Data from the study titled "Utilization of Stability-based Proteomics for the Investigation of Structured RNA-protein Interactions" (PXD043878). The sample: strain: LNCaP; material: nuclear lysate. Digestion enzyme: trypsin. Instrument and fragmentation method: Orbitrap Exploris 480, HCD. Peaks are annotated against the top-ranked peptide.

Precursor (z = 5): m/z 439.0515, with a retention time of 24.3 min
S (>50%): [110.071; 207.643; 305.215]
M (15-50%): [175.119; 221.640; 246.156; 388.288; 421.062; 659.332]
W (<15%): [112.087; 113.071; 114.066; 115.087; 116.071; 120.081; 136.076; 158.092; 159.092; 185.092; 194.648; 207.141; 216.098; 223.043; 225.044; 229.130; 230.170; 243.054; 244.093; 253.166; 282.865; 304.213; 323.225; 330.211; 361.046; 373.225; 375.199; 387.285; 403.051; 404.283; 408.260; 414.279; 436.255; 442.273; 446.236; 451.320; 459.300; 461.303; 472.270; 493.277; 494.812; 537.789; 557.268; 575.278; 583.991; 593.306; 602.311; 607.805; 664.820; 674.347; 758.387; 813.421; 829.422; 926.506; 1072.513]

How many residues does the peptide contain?
13 residues.

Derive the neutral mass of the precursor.
The expression (m/z − 1.00728) × 5 evaluates to 2190.221 Da.

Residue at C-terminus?
R (arginine).

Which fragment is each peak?
175.119 y1 +R
246.156 y2 +A
375.199 y3 +E
446.236 y4 +A
575.278 y5 +E
674.347 y6 +V
472.270 y8++ +LR
537.789 y9++ +M
602.311 y10++ +E
659.332 y11++ +N
583.991 y12+++ +K[+304.2071]
442.273 b1 +[+304.2071]-H
221.640 b1++
494.812 b3++ +K[+304.2071]N
330.211 b3+++
373.225 b4+++ +E
158.092 y1-NH3
229.130 y2-NH3
557.268 y5-H2O
813.421 y7-NH3
926.506 y8-NH3
593.306 y10-H2O++
414.279 a1
216.098 int. NE-CO
244.093 int. NE
110.071 Imm-H
112.087 Imm-R-NH3
305.215 cleaved tag

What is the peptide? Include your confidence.
[+304.2071]-HK[+304.2071]NEMLRVEAEAR 99%

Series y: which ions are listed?
y1, y2, y3, y4, y5, y6, y8, y9, y10, y11 and y12.

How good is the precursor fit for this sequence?
The error is +1.0 ppm, given a calculated m/z of 439.0510.

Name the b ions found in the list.
b1, b3 and b4.